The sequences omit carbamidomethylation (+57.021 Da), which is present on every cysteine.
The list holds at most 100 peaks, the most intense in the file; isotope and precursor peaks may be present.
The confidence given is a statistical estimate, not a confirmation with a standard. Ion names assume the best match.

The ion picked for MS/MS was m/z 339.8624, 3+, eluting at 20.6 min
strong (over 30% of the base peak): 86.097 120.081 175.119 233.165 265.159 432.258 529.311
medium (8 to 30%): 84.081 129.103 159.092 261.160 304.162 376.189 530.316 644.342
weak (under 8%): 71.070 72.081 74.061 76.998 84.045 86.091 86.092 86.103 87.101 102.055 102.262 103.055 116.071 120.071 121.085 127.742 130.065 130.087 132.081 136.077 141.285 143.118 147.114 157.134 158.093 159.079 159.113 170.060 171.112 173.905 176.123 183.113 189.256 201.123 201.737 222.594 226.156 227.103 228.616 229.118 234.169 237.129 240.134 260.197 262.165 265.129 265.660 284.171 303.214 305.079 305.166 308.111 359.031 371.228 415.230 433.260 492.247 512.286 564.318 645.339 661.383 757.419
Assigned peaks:
y1: 175.12
y2: 304.16
y3: 432.26
y4: 529.31
y4++: 265.16
y5: 644.34
y6: 757.42
b2: 261.16
y1-NH3: 158.09
y3-NH3: 415.23
y4-NH3: 512.29
a2: 233.17
int. LD-CO: 201.12
int. PK: 226.16
int. LD: 229.12
int. FLD: 376.19
imm(E-H2O): 84.05
imm(K-NH3): 84.08
imm(L/I): 86.10
imm(E): 102.06
imm(F): 120.08
imm(L/I) 13C: 87.10
imm(F) 13C: 121.09
y1 13C: 176.12
a2 13C: 234.17
b2 13C: 262.17
y4++ 13C: 265.66
y2 13C: 305.17
y3 13C: 433.26
y4 13C: 530.32
Peptide: IFLDPKER (99%)
Modifications: none; Chemical formula: C47H76N12O13; Error: -0.1 ppm; Neutral mass: 1016.565 Da; Order not shown by the fragments: I1-F2

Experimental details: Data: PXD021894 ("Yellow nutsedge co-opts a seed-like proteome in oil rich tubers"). The sample: organism: Cyperus esculentus var. sativus. Protein digestion was performed with trypsin. The measurements used Q Exactive HF as the mass spectrometer and HCD for fragmentation.